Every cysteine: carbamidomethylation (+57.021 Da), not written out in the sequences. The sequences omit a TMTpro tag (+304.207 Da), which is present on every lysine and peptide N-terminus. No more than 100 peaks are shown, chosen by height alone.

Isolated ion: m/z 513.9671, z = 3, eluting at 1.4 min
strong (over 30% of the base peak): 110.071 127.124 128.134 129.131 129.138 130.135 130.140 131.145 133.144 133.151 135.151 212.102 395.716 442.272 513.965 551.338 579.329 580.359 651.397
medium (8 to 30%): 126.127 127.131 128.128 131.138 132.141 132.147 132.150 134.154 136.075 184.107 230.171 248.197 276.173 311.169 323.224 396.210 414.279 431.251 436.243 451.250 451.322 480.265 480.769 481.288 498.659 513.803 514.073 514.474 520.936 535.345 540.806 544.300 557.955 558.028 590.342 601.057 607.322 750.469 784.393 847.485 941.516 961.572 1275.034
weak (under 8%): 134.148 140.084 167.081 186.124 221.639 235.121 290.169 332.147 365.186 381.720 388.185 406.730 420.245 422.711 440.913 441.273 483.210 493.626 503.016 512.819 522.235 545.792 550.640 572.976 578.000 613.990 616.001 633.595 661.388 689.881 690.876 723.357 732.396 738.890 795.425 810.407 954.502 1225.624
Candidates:
1. HHPNVAEK | high, 98%
Mods: only the fixed ones; Precursor mass error: -1.3 ppm; Explained intensity: 72%; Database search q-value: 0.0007; Cleavage: one end was not made by the enzyme
Annotation: y1 = 451.322 | y2 = 580.359 | y3 = 651.397 | y4 = 750.469 | y6 = 961.572 | y6++ = 481.288 | b1 = 442.272 | b1++ = 221.639 | b2 = 579.329 | b2++ = 290.169 | b4++ = 395.716 | b6++ = 480.769 | y5-NH3 = 847.485 | y7-H2O++ = 540.806 | b5-H2O++ = 436.243 | a1 = 414.279 | a2 = 551.338 | prec+++ = 513.965 | int PN-CO = 184.107 | int PN = 212.102 | int HP = 235.121 | int PNV = 311.169 | immonium H = 110.071 | reporter = 126.127 | reporter = 127.124 | reporter = 127.131 | reporter = 128.128 | reporter = 128.134 | reporter = 129.131 | reporter = 129.138 | reporter = 130.135 | reporter = 130.140 | reporter = 131.138 | reporter = 131.145 | reporter = 132.141 | reporter = 132.147 | reporter = 132.150 | reporter = 133.144 | reporter = 133.151 | reporter = 134.148 | reporter = 134.154 | reporter = 135.151

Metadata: Organism of origin: Homo sapiens. Conditions of this sample: run type: fraction series; material: spinal cord tissue; extract: high-pH reversed-phase peptide fraction; fraction: 87. Proteolytic enzyme: trypsin. The instrument was Orbitrap Astral, and the fragmentation method was HCD.